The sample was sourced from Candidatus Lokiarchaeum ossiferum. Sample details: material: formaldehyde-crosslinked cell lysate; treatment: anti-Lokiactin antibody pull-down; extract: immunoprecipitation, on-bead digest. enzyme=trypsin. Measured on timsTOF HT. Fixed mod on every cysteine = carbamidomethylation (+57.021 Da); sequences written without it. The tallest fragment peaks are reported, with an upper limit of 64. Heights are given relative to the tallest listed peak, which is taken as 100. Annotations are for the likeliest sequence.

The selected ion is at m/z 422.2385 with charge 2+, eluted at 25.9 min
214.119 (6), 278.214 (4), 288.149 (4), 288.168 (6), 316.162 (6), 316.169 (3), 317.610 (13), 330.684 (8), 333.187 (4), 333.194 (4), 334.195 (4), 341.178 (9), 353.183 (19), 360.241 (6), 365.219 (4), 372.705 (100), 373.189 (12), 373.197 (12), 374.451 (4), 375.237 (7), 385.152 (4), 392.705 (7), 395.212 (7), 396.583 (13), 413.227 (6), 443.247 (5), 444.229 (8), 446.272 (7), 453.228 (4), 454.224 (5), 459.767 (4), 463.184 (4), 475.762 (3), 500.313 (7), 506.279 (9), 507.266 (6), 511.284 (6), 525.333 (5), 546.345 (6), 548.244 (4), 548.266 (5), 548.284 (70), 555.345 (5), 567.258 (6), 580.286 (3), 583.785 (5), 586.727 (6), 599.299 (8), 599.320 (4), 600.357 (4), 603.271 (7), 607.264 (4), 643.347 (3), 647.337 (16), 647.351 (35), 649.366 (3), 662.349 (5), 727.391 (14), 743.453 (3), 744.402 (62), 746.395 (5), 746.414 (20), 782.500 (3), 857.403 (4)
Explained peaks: y2+ +WK 333.19, y4+ +SQ 548.28, y5+ +V 647.35, y6+ +P 744.40, y6++ 372.71, b5+ 511.28, y2-NH3+ 316.16, y3-NH3+ 444.23, b4-H2O+ 365.22, parent-H2O++ 413.23
Ranking:
- VPVSQWK (good, 90%)
Modifications: none
Precursor error: -3.1 ppm
Matched intensity: 46%
Protein match: Carboxypeptidase regulatory-like domain-containing protein (NEF87_003374, A0ABY6HX02)
Organism: Candidatus Lokiarchaeum
Observed mass: 842.462 Da